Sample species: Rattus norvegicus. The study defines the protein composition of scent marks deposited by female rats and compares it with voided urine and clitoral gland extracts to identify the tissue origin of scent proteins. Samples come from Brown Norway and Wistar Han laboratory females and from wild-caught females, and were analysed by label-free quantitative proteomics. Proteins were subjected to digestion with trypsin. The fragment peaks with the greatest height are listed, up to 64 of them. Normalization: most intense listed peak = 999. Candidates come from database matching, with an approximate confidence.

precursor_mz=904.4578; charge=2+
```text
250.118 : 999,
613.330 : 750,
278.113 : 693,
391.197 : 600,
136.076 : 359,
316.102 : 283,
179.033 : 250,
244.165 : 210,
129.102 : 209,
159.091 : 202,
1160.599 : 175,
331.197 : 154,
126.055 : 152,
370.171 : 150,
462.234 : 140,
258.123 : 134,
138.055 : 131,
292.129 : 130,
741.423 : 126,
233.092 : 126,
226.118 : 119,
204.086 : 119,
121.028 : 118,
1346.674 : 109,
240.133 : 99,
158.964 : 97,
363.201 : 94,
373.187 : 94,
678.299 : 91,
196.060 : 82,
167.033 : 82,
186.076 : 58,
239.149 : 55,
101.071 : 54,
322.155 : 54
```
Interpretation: NYLAWYQQKPGQSPK (very high)
Molecular formula: C84H122N22O23
Monoisotopic mass: 1806.9053 Da
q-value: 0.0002
Precursor neutral mass: 1806.901 Da
Assignments: 244.17: y2, 331.20: y3, 613.33: y6, 741.42: y7, 1160.60: y10, 1346.67: y11, 278.11: b2, 391.20: b3, 462.23: b4, 129.10: y1-H2O, 373.19: b3-H2O, 250.12: a2, 363.20: a3, 258.12: internal AW, 292.13: internal YQ, 370.17: internal PGQS, 101.07: imm Q, 136.08: imm Y, 159.09: imm W